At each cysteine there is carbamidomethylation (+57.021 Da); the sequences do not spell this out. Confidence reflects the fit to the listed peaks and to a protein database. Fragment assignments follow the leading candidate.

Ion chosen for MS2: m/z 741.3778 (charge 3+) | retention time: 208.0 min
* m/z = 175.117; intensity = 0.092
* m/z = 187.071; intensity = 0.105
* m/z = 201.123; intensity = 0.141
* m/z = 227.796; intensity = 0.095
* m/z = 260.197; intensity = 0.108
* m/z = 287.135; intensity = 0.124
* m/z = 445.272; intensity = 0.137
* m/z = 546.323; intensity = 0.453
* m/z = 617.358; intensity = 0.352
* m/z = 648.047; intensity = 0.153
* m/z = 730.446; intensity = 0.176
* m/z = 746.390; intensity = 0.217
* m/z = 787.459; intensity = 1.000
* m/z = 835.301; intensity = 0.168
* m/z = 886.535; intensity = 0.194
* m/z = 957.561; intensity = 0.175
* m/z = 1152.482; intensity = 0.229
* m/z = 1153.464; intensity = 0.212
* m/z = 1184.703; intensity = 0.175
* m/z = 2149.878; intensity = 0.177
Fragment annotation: 260.197 (y2 +IK); 445.272 (y4 +GQ); 546.323 (y5 +T); 617.358 (y6 +A); 730.446 (y7 +L); 787.459 (y8 +G); 886.535 (y9 +V); 957.561 (y10 +A); 1152.482 (b11); 835.301 (b8-H2O); 187.071 (internal-GE); 287.135 (internal-TGQ)
Potential peptides:
1) SGETEDSFIADLAVGLATGQIK: 90%
Elemental formula: C96H156N24O36
Calculated monoisotopic mass: 2221.1114 Da
Precursor error: +0.1 ppm
Intensity explained: 72%
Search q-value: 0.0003
Neutral mass: 2221.112 Da
Order not fixed by the main ion series: S1-D11, G19-Q20, I21-K22

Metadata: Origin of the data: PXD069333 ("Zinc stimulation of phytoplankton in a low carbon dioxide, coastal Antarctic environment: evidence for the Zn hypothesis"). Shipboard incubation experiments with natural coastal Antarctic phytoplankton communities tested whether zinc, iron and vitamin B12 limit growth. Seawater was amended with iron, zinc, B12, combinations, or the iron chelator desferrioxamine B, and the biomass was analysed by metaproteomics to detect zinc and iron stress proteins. Recorded for this sample: organism: marine phytoplankton community (marine metagenome); material: seawater particulate biomass on GFF filter; setting: coastal Antarctic surface ocean, shipboard incubation. The digest was prepared with trypsin. Measured on Orbitrap Fusion.